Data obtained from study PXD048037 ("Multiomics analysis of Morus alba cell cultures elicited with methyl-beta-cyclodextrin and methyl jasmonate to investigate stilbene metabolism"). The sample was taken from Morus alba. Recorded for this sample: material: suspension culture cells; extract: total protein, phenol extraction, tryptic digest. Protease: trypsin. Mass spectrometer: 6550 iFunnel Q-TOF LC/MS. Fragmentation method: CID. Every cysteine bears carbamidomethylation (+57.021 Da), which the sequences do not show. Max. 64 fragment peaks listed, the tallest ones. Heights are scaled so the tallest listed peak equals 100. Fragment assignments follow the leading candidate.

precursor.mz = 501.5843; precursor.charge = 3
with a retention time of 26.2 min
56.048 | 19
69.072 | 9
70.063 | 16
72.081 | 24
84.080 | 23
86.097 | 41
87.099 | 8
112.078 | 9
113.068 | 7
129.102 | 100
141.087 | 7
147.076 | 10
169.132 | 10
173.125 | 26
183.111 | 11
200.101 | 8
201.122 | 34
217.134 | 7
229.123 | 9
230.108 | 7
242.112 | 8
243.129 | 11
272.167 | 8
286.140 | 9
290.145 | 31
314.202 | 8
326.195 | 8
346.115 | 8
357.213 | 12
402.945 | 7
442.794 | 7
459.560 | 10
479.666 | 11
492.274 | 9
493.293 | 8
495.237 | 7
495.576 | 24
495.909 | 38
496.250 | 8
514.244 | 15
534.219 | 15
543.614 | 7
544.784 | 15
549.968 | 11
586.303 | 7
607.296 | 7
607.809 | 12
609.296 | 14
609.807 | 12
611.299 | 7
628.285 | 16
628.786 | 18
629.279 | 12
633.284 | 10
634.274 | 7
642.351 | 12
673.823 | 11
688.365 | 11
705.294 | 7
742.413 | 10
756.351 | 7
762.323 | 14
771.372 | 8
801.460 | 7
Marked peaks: 290.145 [y2 +DR]; 534.219 [y4 +ED]; 633.284 [y5 +V]; 762.323 [y6 +E]; 544.784 [y9^2 +VKV]; 609.296 [y10^2 +E]; 673.823 [y11^2 +E]; 286.140 [b2 +[+27.9949]-KE]; 514.244 [b4 +EV]; 642.351 [b5 +K]; 607.296 [b10^2]; 129.102 [a1]; 495.576 [parent-18^3]; 495.909 [parent-17^3]; 357.213 [int. EVK]; 72.081 [Imm-V]; 84.080 [Imm-K-17]
ID: [+27.9949]-KEEVKVEVEDDR (35%); or K[+27.9949]EEVKVEVEDDR (10%)
The doubt is over which residue is modified.
Precursor neutral mass: 1501.731 Da